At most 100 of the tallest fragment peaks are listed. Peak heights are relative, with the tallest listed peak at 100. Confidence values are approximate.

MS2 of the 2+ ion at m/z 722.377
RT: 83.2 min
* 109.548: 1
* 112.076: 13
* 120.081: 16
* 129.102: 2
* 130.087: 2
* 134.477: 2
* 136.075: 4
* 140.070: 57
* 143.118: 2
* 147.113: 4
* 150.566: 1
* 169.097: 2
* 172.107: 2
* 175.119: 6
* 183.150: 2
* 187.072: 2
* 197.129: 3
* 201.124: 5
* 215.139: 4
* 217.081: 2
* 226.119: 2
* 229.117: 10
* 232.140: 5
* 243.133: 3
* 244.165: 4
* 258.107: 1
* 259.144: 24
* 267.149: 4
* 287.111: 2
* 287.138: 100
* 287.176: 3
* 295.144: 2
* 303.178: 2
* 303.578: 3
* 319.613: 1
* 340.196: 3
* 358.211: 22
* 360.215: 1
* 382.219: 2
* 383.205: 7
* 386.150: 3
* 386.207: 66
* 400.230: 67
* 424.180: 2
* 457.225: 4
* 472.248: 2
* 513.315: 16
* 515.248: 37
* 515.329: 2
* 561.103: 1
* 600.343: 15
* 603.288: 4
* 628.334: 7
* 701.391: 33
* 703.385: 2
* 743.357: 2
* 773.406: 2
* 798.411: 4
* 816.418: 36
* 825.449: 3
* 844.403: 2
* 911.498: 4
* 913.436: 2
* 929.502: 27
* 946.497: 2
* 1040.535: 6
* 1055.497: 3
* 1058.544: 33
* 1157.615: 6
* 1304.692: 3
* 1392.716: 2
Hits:
* (ac)-PFVELDTSLPAGR, 0.99
PTMs: acetylation on the N-terminus | Chemical formula: C65H102N16O21 | Cleavages seen: 12 of 12 | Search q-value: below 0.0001 | Precursor neutral mass: 1442.739 Da | Order taken from the database: none
Peaks accounted for:
a1+ 112.076
Imm-F 120.081
b1+ 140.070
int(PA) 169.097
y1+ 175.119
int(SL) 201.124
int(EL-CO) 215.139
int(DT) 217.081
int(PAG) 226.119
int(VE) 229.117
y2+ 232.140
int(EL) 243.133
a2+ 259.144
b2+ 287.138
y3+ 303.178
a3+ 358.211
y4-H2O+ 382.219
y4-NH3+ 383.205
b3+ 386.207
y4+ 400.230
int(VELD) 457.225
y5+ 513.315
b4+ 515.248
y6+ 600.343
b5+ 628.334
y7+ 701.391
b6+ 743.357
y8-H2O+ 798.411
y8+ 816.418
b7+ 844.403
y9-H2O+ 911.498
b8-H2O+ 913.436
y9+ 929.502
y10-H2O+ 1040.535
y10+ 1058.544
y11+ 1157.615
y12+ 1304.692

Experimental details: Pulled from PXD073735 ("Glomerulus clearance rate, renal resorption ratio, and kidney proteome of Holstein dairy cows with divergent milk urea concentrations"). The sample under study is from Bos taurus. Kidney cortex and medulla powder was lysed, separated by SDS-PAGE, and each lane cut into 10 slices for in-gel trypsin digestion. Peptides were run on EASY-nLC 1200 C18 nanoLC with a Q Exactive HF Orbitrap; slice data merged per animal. Conditions of this sample: strain: German Holstein; material: kidney cortex and medulla; medium: total mixed ration, 15% crude protein. Digested with trypsin. Instrument | Q Exactive HF.